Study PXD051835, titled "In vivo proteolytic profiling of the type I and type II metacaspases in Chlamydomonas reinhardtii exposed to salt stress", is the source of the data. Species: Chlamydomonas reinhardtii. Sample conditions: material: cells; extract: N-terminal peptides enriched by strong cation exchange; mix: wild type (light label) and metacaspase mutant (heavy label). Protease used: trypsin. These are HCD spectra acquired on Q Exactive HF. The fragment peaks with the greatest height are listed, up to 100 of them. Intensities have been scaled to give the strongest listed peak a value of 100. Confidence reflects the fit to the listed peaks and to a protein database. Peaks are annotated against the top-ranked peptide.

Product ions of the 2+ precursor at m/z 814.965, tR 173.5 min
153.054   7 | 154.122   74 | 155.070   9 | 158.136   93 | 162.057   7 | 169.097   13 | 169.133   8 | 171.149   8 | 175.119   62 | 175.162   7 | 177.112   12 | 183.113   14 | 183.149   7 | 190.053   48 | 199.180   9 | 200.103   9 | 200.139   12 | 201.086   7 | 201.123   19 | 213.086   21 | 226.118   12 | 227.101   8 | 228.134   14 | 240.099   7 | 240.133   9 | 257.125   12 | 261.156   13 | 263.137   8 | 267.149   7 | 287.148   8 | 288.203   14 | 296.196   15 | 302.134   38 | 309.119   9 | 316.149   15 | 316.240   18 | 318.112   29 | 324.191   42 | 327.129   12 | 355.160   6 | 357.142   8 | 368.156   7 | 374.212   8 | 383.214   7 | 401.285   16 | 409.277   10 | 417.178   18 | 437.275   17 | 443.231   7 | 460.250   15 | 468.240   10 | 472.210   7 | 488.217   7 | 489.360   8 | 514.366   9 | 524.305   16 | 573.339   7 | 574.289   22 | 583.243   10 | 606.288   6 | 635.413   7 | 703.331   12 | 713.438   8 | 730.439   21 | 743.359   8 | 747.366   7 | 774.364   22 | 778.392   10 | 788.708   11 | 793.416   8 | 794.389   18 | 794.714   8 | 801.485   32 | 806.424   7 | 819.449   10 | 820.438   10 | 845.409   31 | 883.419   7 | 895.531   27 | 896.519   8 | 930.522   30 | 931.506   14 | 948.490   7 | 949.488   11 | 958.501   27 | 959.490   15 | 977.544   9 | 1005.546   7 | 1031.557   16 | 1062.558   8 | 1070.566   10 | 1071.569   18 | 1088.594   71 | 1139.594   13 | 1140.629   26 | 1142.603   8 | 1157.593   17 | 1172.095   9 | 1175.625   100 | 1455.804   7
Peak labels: y1 +R = 175.12; y2 +L = 288.20; y3 +I = 401.29; y4 +I = 514.37; y6 +SE = 730.44; y7 +A = 801.49; y8 +E = 930.52; y9 +T = 1031.56; y10 +G = 1088.59; y11 +S = 1175.63; b2 +QV = 228.13; y10-18 = 1070.57; y10-17 = 1071.57; b3-17 = 324.19; b4-17 = 437.28; b5-17 = 524.31; a2 = 200.14; TEA internal = 302.13
Shortlist:
#1 QVLLSGTEASEIILR (99%)
Source protein: CCT-beta (CHLRE_09g416750v5, A0A2K3DG23) | Location: 499-513 | Measured neutral mass: 1627.915 Da | Specificity: one end was not made by the enzyme | Order taken from the database: Q1-V2, S10-E11